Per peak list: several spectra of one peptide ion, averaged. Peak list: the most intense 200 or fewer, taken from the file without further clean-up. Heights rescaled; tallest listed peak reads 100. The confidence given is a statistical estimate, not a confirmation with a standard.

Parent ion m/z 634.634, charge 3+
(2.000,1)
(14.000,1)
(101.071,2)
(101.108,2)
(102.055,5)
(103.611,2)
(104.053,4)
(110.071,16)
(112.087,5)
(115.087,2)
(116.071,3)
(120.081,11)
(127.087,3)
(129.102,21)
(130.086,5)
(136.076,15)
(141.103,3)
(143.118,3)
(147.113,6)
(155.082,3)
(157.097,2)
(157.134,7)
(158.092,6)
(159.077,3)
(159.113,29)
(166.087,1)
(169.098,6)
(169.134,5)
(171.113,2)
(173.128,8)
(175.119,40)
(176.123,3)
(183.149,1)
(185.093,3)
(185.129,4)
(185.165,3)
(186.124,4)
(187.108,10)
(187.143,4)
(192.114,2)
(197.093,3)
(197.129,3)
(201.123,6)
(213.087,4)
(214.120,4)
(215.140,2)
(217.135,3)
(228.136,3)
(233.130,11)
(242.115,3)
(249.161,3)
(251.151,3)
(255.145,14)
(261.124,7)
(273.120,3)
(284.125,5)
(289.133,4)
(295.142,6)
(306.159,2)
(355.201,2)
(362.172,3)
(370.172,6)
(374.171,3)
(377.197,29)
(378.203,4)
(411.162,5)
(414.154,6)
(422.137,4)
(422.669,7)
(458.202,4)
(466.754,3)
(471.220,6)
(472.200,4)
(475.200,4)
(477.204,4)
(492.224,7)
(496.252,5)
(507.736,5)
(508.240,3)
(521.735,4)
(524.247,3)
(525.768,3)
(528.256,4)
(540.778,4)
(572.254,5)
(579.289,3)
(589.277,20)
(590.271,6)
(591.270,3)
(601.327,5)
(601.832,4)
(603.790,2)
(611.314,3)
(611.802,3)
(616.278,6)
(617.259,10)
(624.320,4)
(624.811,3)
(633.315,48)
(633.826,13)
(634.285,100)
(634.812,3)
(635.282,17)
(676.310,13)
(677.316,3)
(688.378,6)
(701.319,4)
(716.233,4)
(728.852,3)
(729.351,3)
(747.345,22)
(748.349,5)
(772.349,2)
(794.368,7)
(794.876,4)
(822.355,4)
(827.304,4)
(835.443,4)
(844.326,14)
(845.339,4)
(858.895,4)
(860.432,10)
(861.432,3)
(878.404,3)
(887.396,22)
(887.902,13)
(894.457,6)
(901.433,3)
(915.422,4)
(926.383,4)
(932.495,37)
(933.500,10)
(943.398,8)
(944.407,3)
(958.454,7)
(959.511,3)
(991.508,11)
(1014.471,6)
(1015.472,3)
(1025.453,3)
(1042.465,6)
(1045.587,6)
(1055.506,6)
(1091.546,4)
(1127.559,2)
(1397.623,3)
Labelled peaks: 175.119: y1 | 377.197: y3 | 887.396: y16 2+ | 747.345: y7 | 589.277: y5 | 844.326: b7 | 676.310: y6 | 887.902: y16 2+ iso1 | 120.081: imm(F) | 860.432: y8 | 943.398: b8 | 492.224: y4 | 422.669: b7 2+ | 794.368: y14 2+ | 590.271: y5 iso1 | 169.098: b2-NH3 | 1042.465: b9 | 295.142: y5 2+ | 1014.471: a9 | 414.154: b7-NH3 2+ | 102.055: imm(E) | 284.125: internal PDA | 748.349: y7 iso1 | 112.087: imm(R-NH3) | 572.254: y5-NH3 | 186.124: b2 | 289.133: y2-NH3 | 845.339: b7 iso1 | 794.876: y14 2+ iso1 | 475.200: y4-NH3 | 858.895: y15 2+ | 104.053: imm(M) | 827.304: b7-NH3 | 378.203: y3 iso1 | 472.200: b8 2+ | 521.735: b9 2+ | 677.316: y6 iso1 | 1015.472: a9 iso1 | 729.351: y13 2+ iso1 | 591.270: y5 iso2 | 861.432: y8 iso1 | 944.407: b8 iso1 | 176.123: y1 iso1 | 878.404: y16-H2O 2+ | 728.852: y13 2+ | 306.159: y2 | 101.108: a1
Top candidate: KGEMNFDVVIASPDAMR + a sodium ion in place of a proton (+21.982 Da) (site open)
How sure: 0.99
Close rivals: none
Protein match: Large ribosomal subunit protein uL1 (rplA, P0A7L0)
Location: 106-122
Taxon: Escherichia coli

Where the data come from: Taxon: Escherichia coli. Fragmentation | HCD.